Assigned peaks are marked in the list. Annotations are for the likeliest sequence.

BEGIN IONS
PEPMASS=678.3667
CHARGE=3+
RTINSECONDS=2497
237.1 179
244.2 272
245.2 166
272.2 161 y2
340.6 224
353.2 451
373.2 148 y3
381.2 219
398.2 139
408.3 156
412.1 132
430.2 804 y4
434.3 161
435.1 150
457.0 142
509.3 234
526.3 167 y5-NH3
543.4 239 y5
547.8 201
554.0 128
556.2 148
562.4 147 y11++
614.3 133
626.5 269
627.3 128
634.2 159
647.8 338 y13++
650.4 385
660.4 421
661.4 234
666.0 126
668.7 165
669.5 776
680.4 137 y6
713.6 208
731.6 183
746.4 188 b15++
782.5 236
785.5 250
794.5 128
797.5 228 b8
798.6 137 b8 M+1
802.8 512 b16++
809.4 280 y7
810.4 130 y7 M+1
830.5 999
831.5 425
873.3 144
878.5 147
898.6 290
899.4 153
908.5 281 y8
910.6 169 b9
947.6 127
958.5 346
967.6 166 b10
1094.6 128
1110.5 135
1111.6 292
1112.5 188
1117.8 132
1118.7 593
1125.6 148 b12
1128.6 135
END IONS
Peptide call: RVGAQIDGIGSAVEHIGTPR
Certainty: secure, 99%
Elemental formula: C86H145N29O28; Mass error: -1.5 ppm; Matched intensity: 28%; Bonds covered: 11 of 19; Neutral mass: 2032.078 Da; Order not shown by the fragments: R1-D7, S11-A12, P19-R20

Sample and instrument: Biological source: Cutibacterium granulosum DSM 20700. The peptides come from proteins digested with trypsin. Fragment spectra were generated by CID and measured on Orbitrap Fusion Lumos. Fragments were measured at unit resolution, so match them within 0.5 m/z.